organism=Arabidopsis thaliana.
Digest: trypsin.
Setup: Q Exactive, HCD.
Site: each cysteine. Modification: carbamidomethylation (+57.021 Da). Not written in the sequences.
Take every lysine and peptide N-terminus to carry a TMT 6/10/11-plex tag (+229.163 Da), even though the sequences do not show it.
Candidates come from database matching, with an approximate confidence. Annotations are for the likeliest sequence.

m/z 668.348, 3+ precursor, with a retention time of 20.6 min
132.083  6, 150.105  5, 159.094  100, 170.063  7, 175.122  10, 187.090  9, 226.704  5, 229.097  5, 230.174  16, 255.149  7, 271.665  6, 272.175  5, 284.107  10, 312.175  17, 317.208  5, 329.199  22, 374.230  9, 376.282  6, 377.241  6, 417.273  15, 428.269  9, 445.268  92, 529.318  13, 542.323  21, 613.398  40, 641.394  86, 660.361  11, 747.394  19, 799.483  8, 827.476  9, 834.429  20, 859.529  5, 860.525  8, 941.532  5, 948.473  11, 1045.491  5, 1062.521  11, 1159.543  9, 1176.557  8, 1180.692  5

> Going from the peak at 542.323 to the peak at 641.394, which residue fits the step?
Measured gap 99.071 versus residue mass 99.068: a match to valine (V).

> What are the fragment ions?
175.122 = y1 +R, 272.175 = y2 +P, 329.199 = y3 +G, 428.269 = y4 +V, 529.318 = y5 +T, 660.361 = y6 +M, 747.394 = y7 +S, 834.429 = y8 +S, 948.473 = y9 +N, 1062.521 = y10 +N, 1176.557 = y11 +N, 317.208 = b1 +S, 374.230 = b2 +G, 445.268 = b3 +A, 542.323 = b4 +P, 641.394 = b5 +V, 827.476 = b6 +W, 255.149 = y2-NH3, 312.175 = y3-NH3, 1045.491 = y10-NH3, 1159.543 = y11-NH3, 417.273 = a3, 613.398 = a5, 799.483 = a6, 229.097 = NN internal, 159.094 = imm. W, 230.174 = intact tag

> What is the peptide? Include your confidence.
SGAPVWNNNSSMTVGPR
Certainty: 99%

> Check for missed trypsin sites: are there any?
Zero.